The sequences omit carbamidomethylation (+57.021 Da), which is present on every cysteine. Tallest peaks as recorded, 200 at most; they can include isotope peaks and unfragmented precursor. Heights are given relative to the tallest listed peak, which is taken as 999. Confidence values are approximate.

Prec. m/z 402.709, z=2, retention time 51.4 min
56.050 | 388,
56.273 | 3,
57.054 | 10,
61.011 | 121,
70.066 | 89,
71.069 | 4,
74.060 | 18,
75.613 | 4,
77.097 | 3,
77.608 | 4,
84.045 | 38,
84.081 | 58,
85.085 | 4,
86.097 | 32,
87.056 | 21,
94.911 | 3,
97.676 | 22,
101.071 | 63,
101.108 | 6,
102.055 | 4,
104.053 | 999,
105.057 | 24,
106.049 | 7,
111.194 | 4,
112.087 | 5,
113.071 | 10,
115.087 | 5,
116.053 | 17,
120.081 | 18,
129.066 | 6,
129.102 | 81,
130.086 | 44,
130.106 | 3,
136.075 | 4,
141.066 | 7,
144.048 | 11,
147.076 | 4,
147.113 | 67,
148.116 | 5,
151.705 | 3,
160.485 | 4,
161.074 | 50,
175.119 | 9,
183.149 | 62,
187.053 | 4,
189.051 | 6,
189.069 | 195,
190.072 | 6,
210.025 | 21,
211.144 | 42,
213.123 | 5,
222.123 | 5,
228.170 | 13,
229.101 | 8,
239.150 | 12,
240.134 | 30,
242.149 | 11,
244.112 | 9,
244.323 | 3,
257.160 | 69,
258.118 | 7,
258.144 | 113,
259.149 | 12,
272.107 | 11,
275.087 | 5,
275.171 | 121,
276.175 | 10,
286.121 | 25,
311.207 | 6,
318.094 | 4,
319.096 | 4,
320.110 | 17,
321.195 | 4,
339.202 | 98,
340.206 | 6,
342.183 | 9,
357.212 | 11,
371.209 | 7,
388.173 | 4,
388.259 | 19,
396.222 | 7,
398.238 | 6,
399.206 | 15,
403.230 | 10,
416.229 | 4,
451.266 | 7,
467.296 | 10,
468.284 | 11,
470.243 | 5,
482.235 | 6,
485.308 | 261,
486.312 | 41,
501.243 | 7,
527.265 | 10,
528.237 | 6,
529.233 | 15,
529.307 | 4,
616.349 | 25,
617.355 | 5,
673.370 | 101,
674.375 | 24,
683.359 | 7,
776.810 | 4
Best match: MGMPIQK
Confidence: 0.99
Mods: none | Molecular formula: C34H61N9O9S2 | Theoretical neutral mass: 803.4034 Da | Matched intensity: 75% | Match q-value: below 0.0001 | Source protein: Uncharacterized protein (LtaPh_2409100, A0A640KI98) | Position in protein: 40-46 | Species: Leishmania tarentolae | Observed mass: 803.403 Da | Order not shown by the fragments: none
Ion assignments: imm(P) at 70.066, imm(P) isotope at 71.069, imm(Q-NH3) at 84.045, imm(K-NH3) at 84.081, imm(K-NH3) isotope at 85.085, imm(L/I) at 86.097, imm(Q) at 101.071, imm(K) at 101.108, imm(M) at 104.053, imm(M) isotope at 105.057, y1-H2O at 129.102, y1-NH3 at 130.086, y1-H2O isotope at 130.106, y1 at 147.113, y1 isotope at 148.116, a2 at 161.074, int PI-CO at 183.149, b2 at 189.069, b2 isotope at 190.072, int PI at 211.144, int MP at 229.101, int IQ at 242.149, y2-H2O at 257.160, y2-NH3 at 258.144, y2-NH3 isotope at 259.149, y2 at 275.171, y2 isotope at 276.175, int GMP at 286.121, b3 at 320.110, int PIQ at 339.202, int PIQ isotope at 340.206, int MPI at 342.183, y3 at 388.259, int GMPI at 399.206, y4-H2O at 467.296, y4-NH3 at 468.284, int MPIQ at 470.243, y4 at 485.308, y4 isotope at 486.312, y5 at 616.349, y5 isotope at 617.355, y6 at 673.370, y6 isotope at 674.375

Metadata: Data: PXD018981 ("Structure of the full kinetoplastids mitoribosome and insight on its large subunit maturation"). The study covers Leishmania tarentolae and Trypanosoma cruzi cruzi. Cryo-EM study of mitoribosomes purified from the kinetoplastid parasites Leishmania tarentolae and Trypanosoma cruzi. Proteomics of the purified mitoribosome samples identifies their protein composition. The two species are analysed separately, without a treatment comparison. The proteins were cleaved with trypsin. The fragmentation method was HCD, and the measurements were made on Q Exactive.